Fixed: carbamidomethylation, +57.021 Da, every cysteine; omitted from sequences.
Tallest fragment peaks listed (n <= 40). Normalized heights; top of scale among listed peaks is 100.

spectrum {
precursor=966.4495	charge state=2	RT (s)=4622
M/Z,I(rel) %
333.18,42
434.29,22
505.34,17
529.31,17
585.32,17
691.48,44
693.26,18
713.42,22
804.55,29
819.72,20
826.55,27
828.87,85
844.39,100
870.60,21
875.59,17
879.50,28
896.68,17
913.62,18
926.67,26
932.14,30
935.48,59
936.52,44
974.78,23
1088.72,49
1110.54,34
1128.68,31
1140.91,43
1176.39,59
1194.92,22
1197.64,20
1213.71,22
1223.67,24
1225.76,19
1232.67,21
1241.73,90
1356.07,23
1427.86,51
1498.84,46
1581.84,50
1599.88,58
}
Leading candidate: SSTPNGYDNGIIWATWK and a sodium ion in place of a proton (+21.982 Da), position not fixed by the fragments
P(correct): 0.90
Close rivals: -
Measured neutral mass: 1930.884 Da
Fragment ions:
  333.18 y2
  434.29 y3
  505.34 y4
  691.48 y5
  804.55 y6
  826.55 b8-H2O
  828.87 y14++
  844.39 b8
  870.60 y15-H2O++
  879.50 y15++
  974.78 y8
  1088.72 y9
  1110.54 b11-H2O
  1128.68 b11
  1213.71 a12
  1223.67 b12-H2O
  1225.76 y10
  1241.73 b12
  1427.86 b13
  1498.84 b14
  1581.84 b15-H2O
  1599.88 b15

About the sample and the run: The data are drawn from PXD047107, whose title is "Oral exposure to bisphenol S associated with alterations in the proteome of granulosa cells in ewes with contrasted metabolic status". Organism(s): Ovis aries. The study examines how chronic oral bisphenol S exposure (0 or 50 µg/kg/day) affects the granulosa cell proteome of ewes on restricted or well-fed diets, in a 2x2 design with 4 pooled biological replicates per group. Sample conditions: strain: Ile-de-France; material: granulosa cells from preovulatory follicles; fraction: gel band 2. The proteins underwent trypsin digestion. The instrument in this experiment was LTQ Orbitrap Velos. Fragments were measured at unit resolution, so match them within 0.5 m/z.